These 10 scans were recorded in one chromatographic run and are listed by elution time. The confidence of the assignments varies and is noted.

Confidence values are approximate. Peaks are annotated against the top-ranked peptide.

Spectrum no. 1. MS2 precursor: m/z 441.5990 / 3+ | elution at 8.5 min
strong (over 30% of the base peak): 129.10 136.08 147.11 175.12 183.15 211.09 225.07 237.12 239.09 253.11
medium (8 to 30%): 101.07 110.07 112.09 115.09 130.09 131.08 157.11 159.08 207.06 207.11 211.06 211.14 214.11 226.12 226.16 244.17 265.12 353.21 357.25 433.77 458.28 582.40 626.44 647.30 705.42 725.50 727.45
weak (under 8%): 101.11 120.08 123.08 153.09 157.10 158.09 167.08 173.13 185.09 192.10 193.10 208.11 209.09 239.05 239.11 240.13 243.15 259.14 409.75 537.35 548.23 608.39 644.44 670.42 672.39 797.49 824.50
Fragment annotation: 147.11 = y1 | 357.25 = y3 | 582.40 = y5 | 797.49 = y7 | 243.15 = b2 | 129.10 = y1-H2O | 130.09 = y1-NH3 | 226.12 = b2-NH3 | 101.11 = a1
Peptide call: KNPSVNTPKPIK
Match confidence: leaning, 70%
Lower-ranked matches: none close

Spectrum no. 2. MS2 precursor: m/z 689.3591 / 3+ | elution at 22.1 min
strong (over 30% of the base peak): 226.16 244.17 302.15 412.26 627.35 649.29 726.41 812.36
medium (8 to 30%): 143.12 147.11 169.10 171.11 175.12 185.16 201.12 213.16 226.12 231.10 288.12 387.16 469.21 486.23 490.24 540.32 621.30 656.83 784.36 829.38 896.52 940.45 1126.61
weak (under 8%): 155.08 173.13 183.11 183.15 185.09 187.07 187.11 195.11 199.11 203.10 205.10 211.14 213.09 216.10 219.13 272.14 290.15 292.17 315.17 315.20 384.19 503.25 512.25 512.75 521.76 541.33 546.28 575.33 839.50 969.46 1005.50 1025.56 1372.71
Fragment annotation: 147.11 = y1 | 244.17 = y2 | 315.20 = y3 | 412.26 = y4 | 540.32 = y6 | 627.35 = y7 | 726.41 = y8 | 839.50 = y9 | 896.52 = y10 | 1025.56 = y11 | 1126.61 = y12 | 272.14 = b2 | 387.16 = b3 | 486.23 = b4 | 649.29 = b5 | 812.36 = b6 | 940.45 = b7 | 226.16 = y2-H2O | 469.21 = b4-NH3 | 512.25 = b8-H2O 2+ | 512.75 = b8-NH3 2+ | 621.30 = a5 | 784.36 = a6 | 143.12 = int. GI-CO | 169.10 = int. AP | 171.11 = int. GI | 185.16 = int. IV-CO | 187.07 = int. EG | 187.11 = int. VS | 203.10 = int. TE-CO | 213.09 = int. TE-H2O | 213.16 = int. IV | 216.10 = int. SGA | 226.12 = int. GAP | 231.10 = int. TE | 288.12 = int. TEG | 292.17 = int. YK | 315.17 = int. VSGA
Peptide call: (+27.99)-SRDVYYKTEGIVSGAPAPK
Match confidence: fairly confident, 85%
Lower-ranked matches: none close

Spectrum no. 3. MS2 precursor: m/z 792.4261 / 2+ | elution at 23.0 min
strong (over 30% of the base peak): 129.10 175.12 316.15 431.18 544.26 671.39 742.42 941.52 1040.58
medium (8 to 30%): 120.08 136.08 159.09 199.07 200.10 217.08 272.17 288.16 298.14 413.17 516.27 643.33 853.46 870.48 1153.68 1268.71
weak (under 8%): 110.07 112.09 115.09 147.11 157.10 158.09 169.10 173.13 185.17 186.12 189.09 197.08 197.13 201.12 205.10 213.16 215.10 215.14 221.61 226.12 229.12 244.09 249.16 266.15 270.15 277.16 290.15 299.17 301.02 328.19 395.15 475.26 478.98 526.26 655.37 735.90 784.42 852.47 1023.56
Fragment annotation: 175.12 = y1 | 290.15 = y2 | 475.26 = y4 | 671.39 = y6 | 742.42 = y7 | 870.48 = y8 | 941.52 = y9 | 1040.58 = y10 | 1153.68 = y11 | 1268.71 = y12 | 217.08 = b2 | 316.15 = b3 | 431.18 = b4 | 544.26 = b5 | 643.33 = b6 | 158.09 = y1-NH3 | 852.47 = y8-H2O | 853.46 = y8-NH3 | 1023.56 = y10-NH3 | 199.07 = b2-H2O | 298.14 = b3-H2O | 413.17 = b4-H2O | 189.09 = a2 | 288.16 = a3 | 516.27 = a5 | 129.10 = int. VG-CO | 157.10 = int. VG | 169.10 = int. AP | 173.13 = int. TV-CO | 185.17 = int. LV-CO | 186.12 = int. GK | 197.13 = int. PV | 200.10 = int. AQ | 201.12 = int. TV | 213.16 = int. LV | 215.10 = int. VD | 229.12 = int. DL | 299.17 = int. VAQ | 328.19 = int. VDL | 112.09 = immonium R-NH3
Peptide call: (+27.99)-STVDLVAQAPVGKDR
Match confidence: fairly confident, 85%
Lower-ranked matches: none close

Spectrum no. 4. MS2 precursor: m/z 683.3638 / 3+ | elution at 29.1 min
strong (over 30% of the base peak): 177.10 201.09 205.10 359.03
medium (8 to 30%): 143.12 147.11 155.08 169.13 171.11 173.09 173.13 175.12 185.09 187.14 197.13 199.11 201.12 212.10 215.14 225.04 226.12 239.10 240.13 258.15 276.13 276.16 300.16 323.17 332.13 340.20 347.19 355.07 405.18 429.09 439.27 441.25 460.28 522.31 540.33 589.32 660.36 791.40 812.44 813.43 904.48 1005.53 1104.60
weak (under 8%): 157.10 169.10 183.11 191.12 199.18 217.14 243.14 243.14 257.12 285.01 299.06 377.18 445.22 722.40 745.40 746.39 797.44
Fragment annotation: 147.11 = y1 | 276.16 = y2 | 347.19 = y3 | 460.28 = y4 | 589.32 = y5 | 660.36 = y6 | 791.40 = y7 | 904.48 = y8 | 1005.53 = y9 | 1104.60 = y10 | 722.40 = y13 2+ | 205.10 = b2 | 276.13 = b3 | 405.18 = b4 | 258.15 = y2-H2O | 177.10 = a2 | 377.18 = a4 | 300.16 = int. AEV | 332.13 = int. MAE | 340.20 = int. PNK | 439.27 = int. PNKV | 441.25 = int. TPNK | 445.22 = int. IMAE
Peptide call: GFAEVTPNKVTIMAEIAEK
Match confidence: confident, 99%
Lower-ranked matches: none close

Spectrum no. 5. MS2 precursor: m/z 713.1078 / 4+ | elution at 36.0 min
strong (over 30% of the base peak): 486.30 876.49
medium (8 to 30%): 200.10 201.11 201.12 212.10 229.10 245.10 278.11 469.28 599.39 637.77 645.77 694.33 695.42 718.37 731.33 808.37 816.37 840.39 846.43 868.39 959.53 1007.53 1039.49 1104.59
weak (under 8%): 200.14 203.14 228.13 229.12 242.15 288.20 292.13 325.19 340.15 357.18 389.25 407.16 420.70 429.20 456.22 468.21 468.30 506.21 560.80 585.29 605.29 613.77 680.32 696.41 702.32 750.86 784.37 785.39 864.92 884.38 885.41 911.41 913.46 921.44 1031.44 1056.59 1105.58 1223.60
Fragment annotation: 288.20 = y2 | 389.25 = y3 | 486.30 = y4 | 599.39 = y5 | 876.49 = y7 | 560.80 = y9 2+ | 731.33 = b6 | 868.39 = b7 | 637.77 = b10 2+ | 750.86 = b12 2+ | 808.37 = b13 2+ | 864.92 = b14 2+ | 468.30 = y4-H2O | 469.28 = y4-NH3 | 695.42 = y6-H2O | 696.41 = y6-NH3 | 1056.59 = y9-CH4SO | 840.39 = a7 | 200.14 = int. NI-CO | 201.12 = int. DL-CO | 228.13 = int. NI | 229.12 = int. DL | 245.10 = int. PM(+15.99) | 278.11 = int. YN | 292.13 = int. YQ | 325.19 = int. NIP | 357.18 = int. QDL | 407.16 = int. YQD
Peptide call: GRWEMAHYQDLLDIPM(+15.99)YNIPTIR as its M+1 isotope
Match confidence: confident, 98%
Lower-ranked matches: none close

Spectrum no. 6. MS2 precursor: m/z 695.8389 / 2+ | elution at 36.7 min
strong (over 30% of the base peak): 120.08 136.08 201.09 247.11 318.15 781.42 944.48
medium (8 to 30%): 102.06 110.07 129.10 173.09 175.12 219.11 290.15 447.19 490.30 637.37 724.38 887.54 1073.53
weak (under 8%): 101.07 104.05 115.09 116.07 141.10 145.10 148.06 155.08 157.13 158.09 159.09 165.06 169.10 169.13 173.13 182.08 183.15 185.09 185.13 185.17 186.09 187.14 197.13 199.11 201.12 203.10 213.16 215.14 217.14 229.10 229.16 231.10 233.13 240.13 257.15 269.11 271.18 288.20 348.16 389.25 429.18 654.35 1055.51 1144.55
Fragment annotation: 175.12 = y1 | 288.20 = y2 | 389.25 = y3 | 490.30 = y4 | 637.37 = y5 | 781.42 = y7 | 944.48 = y8 | 1073.53 = y9 | 247.11 = b2 | 318.15 = b3 | 447.19 = b4 | 158.09 = y1-NH3 | 271.18 = y2-NH3 | 229.10 = b2-H2O | 429.18 = b4-H2O | 219.11 = a2 | 290.15 = a3 | 173.09 = int. AE-CO | 185.09 = int. TT-H2O | 187.14 = int. TL-CO | 197.13 = int. TL-H2O | 201.09 = int. AE | 203.10 = int. TT | 215.14 = int. TL | 348.16 = int. FAE | 102.06 = immonium E | 120.08 = immonium F | 136.08 = immonium Y
Peptide call: (+27.99)-AFAEYGSFTTLR
Match confidence: fairly confident, 85%
Lower-ranked matches: none close

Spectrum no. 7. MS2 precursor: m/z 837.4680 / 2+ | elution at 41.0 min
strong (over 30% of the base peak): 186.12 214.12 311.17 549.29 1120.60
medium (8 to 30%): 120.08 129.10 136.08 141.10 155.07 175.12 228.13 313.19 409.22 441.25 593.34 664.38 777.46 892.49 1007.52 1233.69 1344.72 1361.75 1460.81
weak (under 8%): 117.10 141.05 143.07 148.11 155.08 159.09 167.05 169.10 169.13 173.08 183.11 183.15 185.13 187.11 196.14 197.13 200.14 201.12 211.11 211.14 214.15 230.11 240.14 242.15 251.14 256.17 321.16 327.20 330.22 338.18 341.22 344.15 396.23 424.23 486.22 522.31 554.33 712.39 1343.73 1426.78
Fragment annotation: 175.12 = y1 | 338.18 = y2 | 409.22 = y3 | 522.31 = y4 | 593.34 = y5 | 664.38 = y6 | 777.46 = y7 | 892.49 = y8 | 1007.52 = y9 | 1120.60 = y10 | 1233.69 = y11 | 1361.75 = y12 | 1460.81 = y13 | 214.12 = b2 | 313.19 = b3 | 441.25 = b4 | 554.33 = b5 | 321.16 = y2-NH3 | 1343.73 = y12-H2O | 1344.72 = y12-NH3 | 424.23 = b4-NH3 | 186.12 = a2 | 185.13 = int. LA | 200.14 = int. VQ-CO | 214.15 = int. QI-CO | 228.13 = int. VQ | 242.15 = int. QI | 256.17 = int. LAA | 327.20 = int. VVQ | 341.22 = int. VQI | 344.15 = int. LDD | 136.08 = immonium Y
Peptide call: (+57.02)-GVVQILDDLAALAYR
Match confidence: leaning, 70%
Lower-ranked matches: none close

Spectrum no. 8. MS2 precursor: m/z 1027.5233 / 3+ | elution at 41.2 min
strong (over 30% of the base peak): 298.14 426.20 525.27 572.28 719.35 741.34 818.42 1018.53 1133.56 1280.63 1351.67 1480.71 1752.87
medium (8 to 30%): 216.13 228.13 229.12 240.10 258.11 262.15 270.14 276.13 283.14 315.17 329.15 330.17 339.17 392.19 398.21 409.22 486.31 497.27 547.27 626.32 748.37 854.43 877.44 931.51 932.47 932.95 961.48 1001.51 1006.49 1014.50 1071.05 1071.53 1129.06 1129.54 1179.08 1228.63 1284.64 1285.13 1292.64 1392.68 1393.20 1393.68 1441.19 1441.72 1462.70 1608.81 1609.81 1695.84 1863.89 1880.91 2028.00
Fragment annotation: 262.15 = y2 | 409.22 = y3 | 572.28 = y4 | 719.35 = y5 | 818.42 = y6 | 931.51 = y7 | 1018.53 = y8 | 1133.56 = y9 | 1280.63 = y10 | 1351.67 = y11 | 1480.71 = y12 | 1608.81 = y13 | 1695.84 = y14 | 1752.87 = y15 | 1880.91 = y16 | 2028.00 = y17 | 1014.50 = y17 2+ | 1071.05 = y18 2+ | 1179.08 = y20 2+ | 1228.63 = y21 2+ | 1292.64 = y22 2+ | 1392.68 = y24 2+ | 1441.19 = y25 2+ | 392.19 = y3-NH3 | 1001.51 = y8-NH3 | 1462.70 = y12-H2O | 1863.89 = y16-NH3 | 216.13 = int. SK | 228.13 = int. QV | 229.12 = int. DI | 240.10 = int. EQ-H2O | 258.11 = int. EQ | 276.13 = int. FQ | 298.14 = int. PAE | 329.15 = int. AEQ | 330.17 = int. TDI | 426.20 = int. PAEQ | 525.27 = int. PAEQV | 1609.81 = y13 13C
Peptide call: VVPAEQVTDIFQGSKEAFDSLVFYFSR as its M+1 isotope
Match confidence: confident, 99%
Lower-ranked matches: none close

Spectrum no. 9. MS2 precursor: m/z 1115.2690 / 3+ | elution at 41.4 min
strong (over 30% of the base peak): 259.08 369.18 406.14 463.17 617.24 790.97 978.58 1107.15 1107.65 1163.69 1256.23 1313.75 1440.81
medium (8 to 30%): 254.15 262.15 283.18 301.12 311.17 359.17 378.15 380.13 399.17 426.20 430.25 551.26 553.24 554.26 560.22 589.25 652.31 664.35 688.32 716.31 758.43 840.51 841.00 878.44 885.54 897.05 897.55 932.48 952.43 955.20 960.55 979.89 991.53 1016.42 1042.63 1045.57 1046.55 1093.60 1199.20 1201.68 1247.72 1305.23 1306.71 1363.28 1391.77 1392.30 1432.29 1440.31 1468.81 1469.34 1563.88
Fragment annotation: 885.54 = y7 | 790.97 = y13 2+ | 840.51 = y14 2+ | 897.05 = y15 2+ | 978.58 = y16 2+ | 1042.63 = y17 2+ | 1107.15 = y18 2+ | 1163.69 = y19 2+ | 1199.20 = y20 2+ | 1256.23 = y21 2+ | 1313.75 = y22 2+ | 1363.28 = y23 2+ | 1391.77 = y24 2+ | 1440.31 = y25 2+ | 1468.81 = y26 2+ | 1247.72 = y21-NH3 2+ | 1305.23 = y22-NH3 2+ | 254.15 = int. PGV | 301.12 = int. DNA | 311.17 = int. GPGV | 359.17 = int. FGPG | 369.18 = int. PGVD | 554.26 = int. PGVDNA | 841.00 = y14 2+ 13C | 897.55 = y15 2+ 13C | 1107.65 = y18 2+ 13C | 1440.81 = y25 2+ 13C
Peptide call: Q(+0.98)MFGPGVDNAIEKYLVPSRELLAVLQLWR
Match confidence: leaning, 80%
Lower-ranked matches: QMFGPGVDNAIEKYLVPSRELLAVLQLWR as its M+1 isotope [doubtful, 10%]
The 1 Da shift has two readings: isotope or deamidation.

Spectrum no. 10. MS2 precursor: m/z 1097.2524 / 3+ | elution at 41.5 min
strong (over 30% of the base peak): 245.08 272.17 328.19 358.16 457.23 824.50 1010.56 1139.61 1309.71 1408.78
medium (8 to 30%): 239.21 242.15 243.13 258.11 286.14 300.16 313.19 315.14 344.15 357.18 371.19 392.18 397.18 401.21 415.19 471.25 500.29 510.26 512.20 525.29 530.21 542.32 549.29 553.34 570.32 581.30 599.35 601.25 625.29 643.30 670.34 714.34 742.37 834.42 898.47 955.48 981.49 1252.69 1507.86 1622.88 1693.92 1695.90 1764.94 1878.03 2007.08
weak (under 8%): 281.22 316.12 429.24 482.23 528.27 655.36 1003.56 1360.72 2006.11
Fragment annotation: 272.17 = y2 | 401.21 = y3 | 500.29 = y4 | 599.35 = y5 | 824.50 = y7 | 1010.56 = y9 | 1139.61 = y10 | 1252.69 = y11 | 1309.71 = y12 | 655.36 = y12 2+ | 1408.78 = y13 | 1507.86 = y14 | 1622.88 = y15 | 1693.92 = y16 | 1764.94 = y17 | 1878.03 = y18 | 2006.11 = y19 | 1003.56 = y19 2+ | 328.19 = b3 | 457.23 = b4 | 570.32 = b5 | 742.37 = b7 | 542.32 = a5 | 242.15 = int. IQ | 243.13 = int. EL | 245.08 = int. DE | 258.11 = int. AAD | 286.14 = int. LGD | 300.16 = int. ELG | 313.19 = int. AIQ | 316.12 = int. EDA | 344.15 = int. VDE | 357.18 = int. AADV | 358.16 = int. DEL | 371.19 = int. LAAD | 415.19 = int. DELG | 553.34 = int. PKVVE
Peptide call: LVDELGDLEDAIQLAADVVGIEGEPKVVEPR as its M+1 isotope
Match confidence: confident, 98%
Lower-ranked matches: none close

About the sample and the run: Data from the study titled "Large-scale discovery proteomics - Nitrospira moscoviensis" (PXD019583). The sample originates from Nitrospira moscoviensis. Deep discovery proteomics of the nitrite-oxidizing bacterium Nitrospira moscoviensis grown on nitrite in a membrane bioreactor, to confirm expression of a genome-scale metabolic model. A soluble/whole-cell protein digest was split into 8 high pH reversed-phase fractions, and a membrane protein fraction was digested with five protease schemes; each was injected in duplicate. Sample details: strain: M-1; genome: NZ_CP011801.1; material: cells; medium: NOB mineral salts medium with nitrite; setting: membrane bioreactor, steady state; extract: membrane protein fraction (DDM solubilised). Digestion protease: trypsin. Data acquired on Q Exactive.